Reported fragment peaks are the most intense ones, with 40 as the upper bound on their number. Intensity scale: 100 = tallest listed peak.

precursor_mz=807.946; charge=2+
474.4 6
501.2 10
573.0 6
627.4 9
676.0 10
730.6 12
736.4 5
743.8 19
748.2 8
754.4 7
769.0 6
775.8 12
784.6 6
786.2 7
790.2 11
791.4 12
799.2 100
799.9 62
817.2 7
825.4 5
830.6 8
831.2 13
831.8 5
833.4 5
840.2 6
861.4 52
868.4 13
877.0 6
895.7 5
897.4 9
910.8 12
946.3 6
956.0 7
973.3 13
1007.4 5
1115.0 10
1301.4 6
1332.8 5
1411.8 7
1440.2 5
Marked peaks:
  501.2 b4+
  676.0 y12++
  736.4 y7-H2O+
  754.4 y7+
  799.2 precursor-H2O++
  799.9 precursor-NH3++
  833.4 a7+
  861.4 b7+
  868.4 y8+
  1332.8 y12-H2O+
  1411.8 b12+
Suggested sequence: TYHVVFNPPKVEGK
Est. probability: 90%
Mods: none; Elemental formula: C76H115N19O20; Calculated monoisotopic mass: 1613.8566 Da; Share of listed intensity explained: 53%; Bond coverage: 5 of 13; From protein: Adenylate kinase (adk, S7TWF4); Organism: Desulfococcus multivorans; Order taken from the database: T1-Y2, H3-V4, V5-F6, P8-E12, G13-K14

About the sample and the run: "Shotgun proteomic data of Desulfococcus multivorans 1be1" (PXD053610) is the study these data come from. Biological source: Desulfococcus multivorans DSM 2059. Recorded for this sample: strain: 1be1 (DSM 2059); material: cells; extract: whole-cell lysate, tryptic digest (soluble proteins, shotgun). The peptides result from digestion with trypsin. MS used: Bruker Daltonics amaZon series. Fragment tolerance: 0.5 m/z.